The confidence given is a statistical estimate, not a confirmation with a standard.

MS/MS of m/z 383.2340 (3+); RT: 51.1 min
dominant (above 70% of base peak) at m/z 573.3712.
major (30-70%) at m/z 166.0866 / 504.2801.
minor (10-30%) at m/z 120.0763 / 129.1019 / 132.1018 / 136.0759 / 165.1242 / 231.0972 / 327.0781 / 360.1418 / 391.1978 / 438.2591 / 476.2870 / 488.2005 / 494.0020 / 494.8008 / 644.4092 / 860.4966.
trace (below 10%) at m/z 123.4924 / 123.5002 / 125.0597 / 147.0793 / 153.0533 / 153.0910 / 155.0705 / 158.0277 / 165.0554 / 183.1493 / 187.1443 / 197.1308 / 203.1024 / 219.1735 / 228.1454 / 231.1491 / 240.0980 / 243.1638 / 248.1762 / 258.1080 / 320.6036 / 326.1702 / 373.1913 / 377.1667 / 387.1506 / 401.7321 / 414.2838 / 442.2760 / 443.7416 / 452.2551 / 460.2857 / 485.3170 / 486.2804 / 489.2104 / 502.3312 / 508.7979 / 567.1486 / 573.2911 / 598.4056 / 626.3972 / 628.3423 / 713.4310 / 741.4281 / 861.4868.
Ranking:
1. KFDLAARTLL, probability 99%
Chemical formula: C53H90N14O14
Explained intensity: 41%
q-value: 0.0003
Taxon: Homo sapiens
Residues the ladder does not order: K1-D3
Fragment matches:
132.1018	y1
228.1454	AR internal
248.1762	a2
391.1978	b3
401.7321	b7++
442.2760	ARTL internal
443.7416	b8-NH3++
452.2551	b8++
476.2870	a4
502.3312	y4
504.2801	b4
508.7979	b9++
573.3712	y5
626.3972	y6-H2O
628.3423	b6-H2O
644.4092	y6

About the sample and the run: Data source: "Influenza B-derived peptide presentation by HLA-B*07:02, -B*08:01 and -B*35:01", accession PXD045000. Species: Homo sapiens. Sample conditions: strain: C1R.B*35:01; material: B-lymphoblastoid cells; genotype: transfected with HLA-B*35:01; treatment: uninfected; extract: HLA class I peptides immunopurified with W6/32 antibody; fraction: pool 8. Undigested sample; no protease applied. Note that the instrument was Q Exactive.